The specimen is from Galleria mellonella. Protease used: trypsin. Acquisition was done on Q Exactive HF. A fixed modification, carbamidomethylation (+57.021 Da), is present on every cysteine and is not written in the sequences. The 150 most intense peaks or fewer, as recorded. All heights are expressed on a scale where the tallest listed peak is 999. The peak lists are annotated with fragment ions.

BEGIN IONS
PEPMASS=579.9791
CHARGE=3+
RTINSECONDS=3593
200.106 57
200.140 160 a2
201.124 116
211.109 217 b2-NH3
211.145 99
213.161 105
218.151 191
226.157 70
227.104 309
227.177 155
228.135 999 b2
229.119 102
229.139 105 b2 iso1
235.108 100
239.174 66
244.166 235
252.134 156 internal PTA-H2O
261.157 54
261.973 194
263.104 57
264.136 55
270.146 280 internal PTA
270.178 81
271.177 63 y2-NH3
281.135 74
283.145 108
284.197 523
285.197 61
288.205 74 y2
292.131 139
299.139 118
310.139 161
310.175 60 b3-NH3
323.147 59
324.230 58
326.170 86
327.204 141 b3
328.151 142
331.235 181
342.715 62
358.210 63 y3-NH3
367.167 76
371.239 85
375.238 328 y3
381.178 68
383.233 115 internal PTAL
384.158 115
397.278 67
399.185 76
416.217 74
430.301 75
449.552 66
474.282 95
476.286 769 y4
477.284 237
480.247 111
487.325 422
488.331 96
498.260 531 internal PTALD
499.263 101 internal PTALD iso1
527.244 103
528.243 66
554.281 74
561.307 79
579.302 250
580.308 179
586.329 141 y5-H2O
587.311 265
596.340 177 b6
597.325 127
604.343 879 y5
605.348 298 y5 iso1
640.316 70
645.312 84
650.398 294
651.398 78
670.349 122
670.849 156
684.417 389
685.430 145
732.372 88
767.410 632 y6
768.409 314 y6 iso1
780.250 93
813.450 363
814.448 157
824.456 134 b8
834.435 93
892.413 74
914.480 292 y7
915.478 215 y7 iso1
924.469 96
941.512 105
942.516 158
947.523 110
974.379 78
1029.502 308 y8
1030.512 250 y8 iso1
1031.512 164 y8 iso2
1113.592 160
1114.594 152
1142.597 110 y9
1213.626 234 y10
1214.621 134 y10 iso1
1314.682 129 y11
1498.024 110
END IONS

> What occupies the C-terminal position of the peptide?
Residue: arginine (R).

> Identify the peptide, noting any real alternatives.
- LNVPTALDFYQTSLR, probability 99%

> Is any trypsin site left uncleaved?
No site was missed.

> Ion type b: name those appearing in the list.
b2, b3, b6 and b8.

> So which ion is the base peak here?
That peak, m/z 228.135, is b2: the first 2 residues (LN), charge 1+.